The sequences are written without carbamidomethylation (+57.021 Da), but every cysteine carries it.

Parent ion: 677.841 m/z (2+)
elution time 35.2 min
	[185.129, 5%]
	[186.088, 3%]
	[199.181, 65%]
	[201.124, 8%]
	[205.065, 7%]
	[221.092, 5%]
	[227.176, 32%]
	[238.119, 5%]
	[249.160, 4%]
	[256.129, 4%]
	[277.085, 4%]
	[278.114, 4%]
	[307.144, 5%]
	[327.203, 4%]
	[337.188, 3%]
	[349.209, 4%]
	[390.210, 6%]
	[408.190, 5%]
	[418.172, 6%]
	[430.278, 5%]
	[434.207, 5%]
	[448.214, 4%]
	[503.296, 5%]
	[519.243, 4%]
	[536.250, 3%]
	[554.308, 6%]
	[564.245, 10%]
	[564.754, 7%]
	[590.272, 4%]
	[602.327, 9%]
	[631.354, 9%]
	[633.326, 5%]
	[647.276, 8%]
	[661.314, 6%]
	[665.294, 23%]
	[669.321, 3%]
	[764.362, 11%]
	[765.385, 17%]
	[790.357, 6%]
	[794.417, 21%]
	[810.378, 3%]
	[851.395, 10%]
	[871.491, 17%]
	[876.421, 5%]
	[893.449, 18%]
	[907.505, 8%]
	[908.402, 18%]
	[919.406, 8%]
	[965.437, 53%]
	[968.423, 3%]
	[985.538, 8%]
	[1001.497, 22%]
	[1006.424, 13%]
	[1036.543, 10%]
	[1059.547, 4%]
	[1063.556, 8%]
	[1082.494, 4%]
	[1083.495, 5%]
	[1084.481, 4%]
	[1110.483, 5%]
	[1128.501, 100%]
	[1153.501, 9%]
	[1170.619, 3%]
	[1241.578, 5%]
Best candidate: IIYGGSVT[+27.9949]GATCK
Certainty: 0.70
Alternative assignments: IIYGGSVTGAT[+27.9949]CK - 0.10
Too few site-determining ions to place the modification firmly.
Marked peaks (best match):
199.181  a2
221.092  int. YG
227.176  b2
278.114  int. YGG
307.144  y2
408.190  y3
536.250  y5
564.754  y11^2
647.276  y6-H2O
665.294  y6
669.321  parent-NH3^2
764.362  y7
851.395  y8
965.437  y10
1110.483  y11-H2O
1128.501  y11
1241.578  y12

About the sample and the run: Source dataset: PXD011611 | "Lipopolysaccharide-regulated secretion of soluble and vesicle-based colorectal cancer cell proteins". The sample derives from Homo sapiens. Sample details: health: colorectal cancer. Digestion: trypsin. The measurements used Q Exactive as the mass spectrometer and HCD for fragmentation.